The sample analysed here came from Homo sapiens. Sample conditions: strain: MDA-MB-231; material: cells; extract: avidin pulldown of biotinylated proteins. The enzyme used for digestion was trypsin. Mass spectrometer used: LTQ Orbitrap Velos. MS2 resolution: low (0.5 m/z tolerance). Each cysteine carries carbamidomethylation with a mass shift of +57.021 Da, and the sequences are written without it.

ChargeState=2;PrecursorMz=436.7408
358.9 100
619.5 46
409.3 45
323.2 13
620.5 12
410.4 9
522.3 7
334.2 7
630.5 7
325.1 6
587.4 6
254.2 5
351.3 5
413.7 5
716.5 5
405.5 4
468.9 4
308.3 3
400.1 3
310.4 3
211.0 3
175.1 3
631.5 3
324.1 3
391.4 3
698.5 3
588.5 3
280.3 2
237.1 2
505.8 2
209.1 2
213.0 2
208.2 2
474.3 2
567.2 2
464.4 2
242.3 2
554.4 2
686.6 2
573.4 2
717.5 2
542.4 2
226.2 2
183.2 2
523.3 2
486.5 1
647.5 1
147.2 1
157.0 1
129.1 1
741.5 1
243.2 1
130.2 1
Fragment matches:
175.1  y1 +R
409.3  y3 +PH
522.3  y4 +L
619.5  y5 +P
310.4  y5^2
716.5  y6 +P
358.9  y6^2
254.2  b2 +(+27.99)-QP
351.3  b3 +P
464.4  b4 +L
698.5  b6 +PH
391.4  y3-H2O
237.1  b2-NH3
334.2  b3-NH3
323.2  a3
410.4  y3 13C
523.3  y4 13C
620.5  y5 13C
717.5  y6 13C
Candidates:
1. (+27.99)-QPPLPHR - 0.85
2. other - 0.15
Chemical formula: C39H61N13O10
Calculated mass: 871.4664 Da
Mass error: +0.7 ppm
Protein match: KH domain-containing, RNA-binding, signal transduction-associated protein 1 (KHDRBS1, Q07666)
Position in protein: 37-43
Order taken from the database: P5-H6